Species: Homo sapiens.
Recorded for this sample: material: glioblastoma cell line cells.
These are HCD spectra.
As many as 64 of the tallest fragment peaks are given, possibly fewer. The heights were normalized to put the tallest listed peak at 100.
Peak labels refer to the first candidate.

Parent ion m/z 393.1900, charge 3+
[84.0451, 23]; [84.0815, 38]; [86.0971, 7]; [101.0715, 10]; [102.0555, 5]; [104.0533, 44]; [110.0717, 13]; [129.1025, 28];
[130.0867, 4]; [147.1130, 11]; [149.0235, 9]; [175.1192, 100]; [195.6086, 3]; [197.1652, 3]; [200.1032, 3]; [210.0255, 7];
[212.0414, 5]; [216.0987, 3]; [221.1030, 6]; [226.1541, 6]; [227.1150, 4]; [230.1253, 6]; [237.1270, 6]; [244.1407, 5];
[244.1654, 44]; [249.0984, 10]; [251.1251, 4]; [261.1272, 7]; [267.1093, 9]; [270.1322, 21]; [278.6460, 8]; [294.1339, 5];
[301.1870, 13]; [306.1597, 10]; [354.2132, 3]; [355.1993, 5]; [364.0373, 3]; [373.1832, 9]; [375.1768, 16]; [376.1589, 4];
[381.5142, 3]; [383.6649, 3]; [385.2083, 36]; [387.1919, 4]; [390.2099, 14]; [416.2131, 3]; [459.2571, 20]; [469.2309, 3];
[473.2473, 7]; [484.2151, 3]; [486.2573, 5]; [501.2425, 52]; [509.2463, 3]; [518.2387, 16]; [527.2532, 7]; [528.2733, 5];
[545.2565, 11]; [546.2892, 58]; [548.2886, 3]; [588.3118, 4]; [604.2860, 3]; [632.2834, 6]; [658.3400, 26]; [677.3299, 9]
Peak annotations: 147.11: y1; 244.17: y2; 459.26: y4; 546.29: y5; 677.33: y6; 244.14: b2; 373.18: b3; 501.24: b4; 251.13: b4++; 632.28: b5; 129.10: y1-H2O; 130.09: y1-NH3; 226.15: y2-H2O; 354.21: y3-H2O; 355.20: y3-NH3; 528.27: y5-H2O; 227.12: b2-NH3; 484.22: b4-NH3; 473.25: a4; 604.29: a5; 387.19: prec-H2O+++; 84.05: immonium E-H2O; 84.08: immonium K-NH3; 101.07: immonium Q; 102.06: immonium E; 104.05: immonium M
Matches:
1. SREQMSSQPK: good, 90%
PTMs: none
Molecular formula: C46H80N16O18S
Mass error: -6.4 ppm
Bond coverage: 7 of 9
Order not fixed by the main ion series: S1-R2, S7-Q8